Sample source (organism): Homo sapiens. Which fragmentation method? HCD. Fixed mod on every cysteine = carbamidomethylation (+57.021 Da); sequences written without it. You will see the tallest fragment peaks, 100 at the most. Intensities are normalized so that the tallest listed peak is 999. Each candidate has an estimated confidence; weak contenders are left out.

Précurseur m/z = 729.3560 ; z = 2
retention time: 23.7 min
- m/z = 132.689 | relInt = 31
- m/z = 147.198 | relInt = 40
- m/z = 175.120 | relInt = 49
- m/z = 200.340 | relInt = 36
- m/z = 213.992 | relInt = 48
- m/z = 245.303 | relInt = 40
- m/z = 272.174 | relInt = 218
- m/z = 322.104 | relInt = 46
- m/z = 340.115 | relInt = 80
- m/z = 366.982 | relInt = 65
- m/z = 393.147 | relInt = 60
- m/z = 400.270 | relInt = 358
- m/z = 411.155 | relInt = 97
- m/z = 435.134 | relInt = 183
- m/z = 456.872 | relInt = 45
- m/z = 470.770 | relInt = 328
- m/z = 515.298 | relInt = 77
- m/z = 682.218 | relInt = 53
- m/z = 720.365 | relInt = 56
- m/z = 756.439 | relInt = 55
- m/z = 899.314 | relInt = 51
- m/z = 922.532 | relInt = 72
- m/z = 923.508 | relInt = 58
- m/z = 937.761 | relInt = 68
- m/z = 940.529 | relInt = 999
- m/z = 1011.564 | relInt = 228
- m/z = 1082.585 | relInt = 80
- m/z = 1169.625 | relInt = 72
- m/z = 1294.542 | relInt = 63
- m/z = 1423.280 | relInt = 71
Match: CQSAAPSQLDKPR
Probability: 90%
Modifications: only the fixed ones
Precursor error: -8.1 ppm
Share of listed intensity explained: 67%
Observed mass: 1456.697 Da
Order taken from the database: C1-Q2, S3-A4, P6-S7, Q8-L9
Assigned peaks: y(1) (175.120), y(2) (272.174), y(3) (400.270), y(8)^2 (470.770), y(4) (515.298), p-H2O^2 (720.365), y(6) (756.439), y(8)-NH3 (923.508), y(8) (940.529), y(9) (1011.564), y(11) (1169.625)